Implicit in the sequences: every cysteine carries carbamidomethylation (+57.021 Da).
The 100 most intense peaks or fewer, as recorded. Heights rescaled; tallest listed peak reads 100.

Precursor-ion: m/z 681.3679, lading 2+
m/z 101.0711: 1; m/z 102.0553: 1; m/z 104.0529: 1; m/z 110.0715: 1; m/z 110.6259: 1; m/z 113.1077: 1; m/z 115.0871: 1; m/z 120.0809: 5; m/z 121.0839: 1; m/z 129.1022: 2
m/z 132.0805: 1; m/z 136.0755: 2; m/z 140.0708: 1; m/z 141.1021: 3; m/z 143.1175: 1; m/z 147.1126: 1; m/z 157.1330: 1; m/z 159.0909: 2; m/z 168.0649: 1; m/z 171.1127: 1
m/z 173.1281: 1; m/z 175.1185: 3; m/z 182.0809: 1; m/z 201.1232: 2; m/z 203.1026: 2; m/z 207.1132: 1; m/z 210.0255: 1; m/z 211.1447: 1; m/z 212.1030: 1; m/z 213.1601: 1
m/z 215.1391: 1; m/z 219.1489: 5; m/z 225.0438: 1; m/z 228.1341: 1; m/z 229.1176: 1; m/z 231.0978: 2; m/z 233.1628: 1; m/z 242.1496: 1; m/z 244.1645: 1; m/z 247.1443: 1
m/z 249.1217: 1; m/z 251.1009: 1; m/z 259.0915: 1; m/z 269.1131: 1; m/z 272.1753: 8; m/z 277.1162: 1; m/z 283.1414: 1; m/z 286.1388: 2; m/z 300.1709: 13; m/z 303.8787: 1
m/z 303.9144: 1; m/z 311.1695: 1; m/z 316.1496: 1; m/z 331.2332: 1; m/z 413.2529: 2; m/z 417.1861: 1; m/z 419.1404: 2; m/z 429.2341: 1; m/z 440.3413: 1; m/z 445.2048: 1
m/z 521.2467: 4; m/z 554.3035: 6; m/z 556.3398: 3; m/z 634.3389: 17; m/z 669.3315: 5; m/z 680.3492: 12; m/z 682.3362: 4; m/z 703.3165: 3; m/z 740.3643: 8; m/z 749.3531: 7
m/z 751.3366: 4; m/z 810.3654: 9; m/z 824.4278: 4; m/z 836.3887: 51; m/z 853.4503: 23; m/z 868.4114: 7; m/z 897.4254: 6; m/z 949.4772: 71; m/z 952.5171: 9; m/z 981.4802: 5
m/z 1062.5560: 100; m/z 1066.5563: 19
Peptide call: IWLLSDLSCVR (prob. 0.99)
Modified residues: only the fixed ones
Elemental formula: C61H100N16O17S
Monoisotopic mass: 1360.7173 Da
Matched intensity: 62%
Bonds covered: 7 of 10
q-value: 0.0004
Neutral mass: 1360.721 Da
Explained peaks:
immonium W: 159.09
int(LS-CO): 173.13
y1: 175.12
int(LS): 201.12
int(DL): 229.12
a2: 272.18
b2: 300.17
int(LSD): 316.15
b3: 413.25
y3-NH3: 417.19
int(LLSD): 429.23
y4: 521.25
y5: 634.34
y6: 749.35
y7: 836.39
y8: 949.48
y9: 1062.56
Likely also present: TESDSEVLLNVLADEIHR, charge 3, m/z 680.68; its peaks: b2 231.10, y4 554.30, y5 669.33, y6 740.36, y7 853.45, y8 952.52, y9 1066.56

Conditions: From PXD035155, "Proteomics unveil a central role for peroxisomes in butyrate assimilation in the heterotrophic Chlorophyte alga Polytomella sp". Origin (species): Polytomella sp. SAG 198.80. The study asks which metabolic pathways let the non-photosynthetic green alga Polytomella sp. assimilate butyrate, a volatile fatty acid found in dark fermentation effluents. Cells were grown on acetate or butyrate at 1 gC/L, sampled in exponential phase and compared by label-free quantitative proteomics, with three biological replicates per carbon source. Sample details: strain: SAG 198.80; material: cells; medium: HAP medium with acetate (1 gC/L); time: exponential growth phase. Protease for the digest: trypsin. The instrument in this experiment was Q Exactive HF.